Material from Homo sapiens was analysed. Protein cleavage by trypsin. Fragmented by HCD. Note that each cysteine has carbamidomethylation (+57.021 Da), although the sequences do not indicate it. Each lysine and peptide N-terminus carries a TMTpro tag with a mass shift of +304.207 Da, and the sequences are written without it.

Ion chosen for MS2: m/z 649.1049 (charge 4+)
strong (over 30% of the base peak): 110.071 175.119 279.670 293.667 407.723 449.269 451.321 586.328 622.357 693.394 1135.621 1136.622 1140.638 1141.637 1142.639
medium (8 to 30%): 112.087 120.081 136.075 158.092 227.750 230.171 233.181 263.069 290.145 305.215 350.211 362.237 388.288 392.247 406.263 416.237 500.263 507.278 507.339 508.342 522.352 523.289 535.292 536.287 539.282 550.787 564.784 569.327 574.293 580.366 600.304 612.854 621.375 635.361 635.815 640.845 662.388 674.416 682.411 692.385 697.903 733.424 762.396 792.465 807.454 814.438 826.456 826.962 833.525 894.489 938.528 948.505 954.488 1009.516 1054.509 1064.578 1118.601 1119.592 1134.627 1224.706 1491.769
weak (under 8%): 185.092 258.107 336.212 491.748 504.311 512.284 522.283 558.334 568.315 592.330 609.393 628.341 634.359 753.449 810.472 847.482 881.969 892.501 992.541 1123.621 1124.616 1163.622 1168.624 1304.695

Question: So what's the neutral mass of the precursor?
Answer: Applying (m/z − 1.00728) × 4 yields 2592.390 Da.

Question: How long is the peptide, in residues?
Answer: It contains 19 residues.

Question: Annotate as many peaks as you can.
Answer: [(175.119, "y1 +R"), (574.293, "y5"), (1224.706, "y8 +AFK"), (612.854, "y8++"), (662.388, "y9++ +V"), (697.903, "y10++ +A"), (733.424, "y11++ +A"), (826.456, "y13++ +GE"), (362.237, "b1 +G"), (449.269, "b2 +S"), (586.328, "b3 +H"), (293.667, "b3++"), (350.211, "b4++ +L"), (814.438, "b5 +D"), (407.723, "b5++"), (500.263, "b7++ +QG"), (564.784, "b8++ +E"), (600.304, "b9++ +A"), (635.815, "b10++ +A"), (158.092, "y1-NH3"), (1136.622, "y7-NH3"), (881.969, "y14-NH3++"), (568.315, "b3-H2O"), (491.748, "b7-NH3++"), (558.334, "a3"), (258.107, "int. GEA"), (110.071, "imm H"), (112.087, "imm R-NH3"), (120.081, "imm F"), (305.215, "tag ion"), (826.962, "y13++ 13C")]

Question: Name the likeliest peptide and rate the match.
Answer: GSHLDQGEAAVAFKPTSNR
P(correct): 99%